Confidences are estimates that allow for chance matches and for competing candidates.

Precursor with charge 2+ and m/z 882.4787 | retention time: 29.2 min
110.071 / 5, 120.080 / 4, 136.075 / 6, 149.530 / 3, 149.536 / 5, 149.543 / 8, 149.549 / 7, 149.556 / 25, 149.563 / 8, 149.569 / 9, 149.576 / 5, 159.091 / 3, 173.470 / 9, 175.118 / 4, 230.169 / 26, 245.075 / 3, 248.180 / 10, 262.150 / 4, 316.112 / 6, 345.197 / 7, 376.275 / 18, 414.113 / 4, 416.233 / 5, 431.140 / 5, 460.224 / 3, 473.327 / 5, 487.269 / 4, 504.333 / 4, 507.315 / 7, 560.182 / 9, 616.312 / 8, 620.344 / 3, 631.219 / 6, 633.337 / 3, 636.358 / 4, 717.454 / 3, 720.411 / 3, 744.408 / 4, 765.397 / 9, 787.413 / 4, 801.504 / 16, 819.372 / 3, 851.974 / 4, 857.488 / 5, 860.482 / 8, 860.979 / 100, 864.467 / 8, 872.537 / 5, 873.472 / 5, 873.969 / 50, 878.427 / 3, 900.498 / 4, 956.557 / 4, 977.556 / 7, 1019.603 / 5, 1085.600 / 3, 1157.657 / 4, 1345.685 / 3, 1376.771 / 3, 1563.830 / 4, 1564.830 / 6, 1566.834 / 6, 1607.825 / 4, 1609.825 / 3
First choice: (tmt)-DDFPDVLEVEK(tmt)
Est. probability: 0.60
Other possibilities: something else, 0.40
Measured neutral mass: 1762.943 Da
Ions assigned:
* 873.97 = prec-NH3++
* 230.17 = whole tag
* 376.28 = y1
* 345.20 = b1
* 873.47 = prec-H2O++
* 1157.66 = y8
* 120.08 = Imm-F
* 819.37 = b5
* 460.22 = b2

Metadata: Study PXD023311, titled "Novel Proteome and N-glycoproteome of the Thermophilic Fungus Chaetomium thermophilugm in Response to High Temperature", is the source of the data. The sample material stems from Thermochaetoides thermophila. Experimental condition: strain: CGMCC 3.17990; material: mycelium; medium: CCM medium; time: 3 days growth; temperature: 30, 50 and 55 °C mixed in one TMT set; fraction: 3. Protein digestion was performed with trypsin. The measurements used Q Exactive Plus as the mass spectrometer and HCD for fragmentation.